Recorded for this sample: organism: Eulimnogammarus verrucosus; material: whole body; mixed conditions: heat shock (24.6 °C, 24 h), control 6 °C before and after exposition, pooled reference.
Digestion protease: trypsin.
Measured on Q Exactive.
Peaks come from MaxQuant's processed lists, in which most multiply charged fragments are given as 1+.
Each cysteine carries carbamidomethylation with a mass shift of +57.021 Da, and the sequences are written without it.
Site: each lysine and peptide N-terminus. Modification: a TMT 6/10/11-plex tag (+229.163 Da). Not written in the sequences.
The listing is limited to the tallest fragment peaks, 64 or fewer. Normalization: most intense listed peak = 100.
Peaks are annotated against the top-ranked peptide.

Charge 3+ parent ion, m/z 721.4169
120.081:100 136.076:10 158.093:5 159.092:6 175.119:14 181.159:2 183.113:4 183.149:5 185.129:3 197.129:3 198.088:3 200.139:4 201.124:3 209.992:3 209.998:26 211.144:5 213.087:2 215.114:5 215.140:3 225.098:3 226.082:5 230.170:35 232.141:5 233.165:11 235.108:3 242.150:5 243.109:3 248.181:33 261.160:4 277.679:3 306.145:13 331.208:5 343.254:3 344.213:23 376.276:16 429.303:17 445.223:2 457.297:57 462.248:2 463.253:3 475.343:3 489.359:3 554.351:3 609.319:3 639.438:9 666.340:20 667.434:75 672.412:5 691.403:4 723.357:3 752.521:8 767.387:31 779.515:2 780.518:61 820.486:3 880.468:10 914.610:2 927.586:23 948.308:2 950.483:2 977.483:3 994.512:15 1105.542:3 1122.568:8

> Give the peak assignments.
m/z 120.08: imm. F
m/z 158.09: y1-NH3
m/z 175.12: y1
m/z 183.15: internal IP-CO
m/z 197.13: internal IT-H2O
m/z 211.14: internal IP
m/z 215.11: y2-NH3
m/z 215.14: internal IT
m/z 230.17: cleaved tag
m/z 232.14: y2
m/z 233.17: internal IF-CO
m/z 242.15: internal LQ
m/z 243.11: internal QN
m/z 261.16: internal IF
m/z 306.15: internal TGF
m/z 331.21: y3
m/z 344.21: b1
m/z 429.30: a2
m/z 445.22: y4-NH3
m/z 457.30: b2
m/z 462.25: y4
m/z 554.35: b3
m/z 609.32: y5
m/z 639.44: a4
m/z 666.34: y6
m/z 667.43: b4
m/z 752.52: a5
m/z 767.39: y7
m/z 780.52: b5
m/z 880.47: y8
m/z 927.59: b6
m/z 977.48: y9-NH3
m/z 994.51: y9
m/z 1105.54: y10-NH3
m/z 1122.57: y10

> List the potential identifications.
- NIPLIFLQNITGFMVGR (prob. 0.99)

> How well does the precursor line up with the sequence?
m/z (calc) = 721.4168; error = +0.2 ppm.

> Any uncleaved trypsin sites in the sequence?
No missed sites.

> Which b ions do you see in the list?
b1, b2, b3, b4, b5 and b6.

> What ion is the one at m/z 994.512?
m/z 994.512: y9, the last 9 residues (NITGFMVGR), charge 1+.